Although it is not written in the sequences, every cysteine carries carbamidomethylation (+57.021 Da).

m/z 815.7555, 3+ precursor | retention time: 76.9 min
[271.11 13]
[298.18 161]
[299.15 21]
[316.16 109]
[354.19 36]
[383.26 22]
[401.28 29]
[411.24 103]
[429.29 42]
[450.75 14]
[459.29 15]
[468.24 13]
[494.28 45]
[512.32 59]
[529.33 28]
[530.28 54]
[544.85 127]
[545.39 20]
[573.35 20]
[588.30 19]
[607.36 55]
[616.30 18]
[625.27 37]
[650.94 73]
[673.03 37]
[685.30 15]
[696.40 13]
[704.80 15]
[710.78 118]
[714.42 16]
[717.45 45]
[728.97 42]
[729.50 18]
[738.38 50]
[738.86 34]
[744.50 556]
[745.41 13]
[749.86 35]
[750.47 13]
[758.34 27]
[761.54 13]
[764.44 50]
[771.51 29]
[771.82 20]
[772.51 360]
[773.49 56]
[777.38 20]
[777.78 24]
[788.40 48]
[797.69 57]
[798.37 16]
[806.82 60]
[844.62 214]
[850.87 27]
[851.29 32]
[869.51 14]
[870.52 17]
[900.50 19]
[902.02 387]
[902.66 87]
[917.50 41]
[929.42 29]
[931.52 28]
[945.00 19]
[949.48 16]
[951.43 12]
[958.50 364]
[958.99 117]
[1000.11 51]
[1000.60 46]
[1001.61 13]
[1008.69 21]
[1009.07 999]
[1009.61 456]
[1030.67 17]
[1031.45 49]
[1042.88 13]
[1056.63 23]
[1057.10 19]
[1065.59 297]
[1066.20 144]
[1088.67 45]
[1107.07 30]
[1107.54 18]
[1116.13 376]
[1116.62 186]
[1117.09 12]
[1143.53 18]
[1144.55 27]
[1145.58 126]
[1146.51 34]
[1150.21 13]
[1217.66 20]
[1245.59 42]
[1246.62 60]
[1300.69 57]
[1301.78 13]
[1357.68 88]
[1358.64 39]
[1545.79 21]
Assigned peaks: 772.51 [y8], 1088.67 [y11 +STK], 544.85 [y11++], 1300.69 [y13 +PD], 650.94 [y13++], 728.97 [y14++ +R], 844.62 [y16++ +CA], 902.02 [y17++ +D], 958.50 [y18++ +L], 1009.07 [y19++ +T], 1065.59 [y20++ +I], 710.78 [y20+++], 1116.13 [y21++ +T], 744.50 [y21+++], 316.16 [b3 +DVT], 429.29 [b4 +I], 530.28 [b5 +T], 758.34 [b7 +LD], 1145.58 [b10 +CAR], 573.35 [b10++], 1357.68 [b12 +PD], 1545.79 [b14 +ST], 298.18 [b3-H2O], 411.24 [b4-H2O], 512.32 [b5-H2O], 1146.51 [b10 isotope], 1301.78 [y13 isotope], 1358.64 [b12 isotope]
Best match: DVTITLDCARPDSTKPGLLSSAK
Match probability: 0.99
Close rivals: none in contention
Modified residues: only the fixed ones
Formula: C103H177N29O37S
Theoretical neutral mass: 2444.2581 Da
Precursor error: -5.5 ppm
Matched intensity: 64%
Cleavages seen: 11 of 22
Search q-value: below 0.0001

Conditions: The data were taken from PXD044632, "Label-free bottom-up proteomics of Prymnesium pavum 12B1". The sample comes from Prymnesium parvum. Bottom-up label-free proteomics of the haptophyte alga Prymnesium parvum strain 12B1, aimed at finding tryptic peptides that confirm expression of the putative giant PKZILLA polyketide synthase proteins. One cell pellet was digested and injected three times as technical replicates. Cleavage enzyme: trypsin. These are CID spectra acquired on Orbitrap Fusion. Fragments were measured at unit resolution, so match them within 0.5 m/z.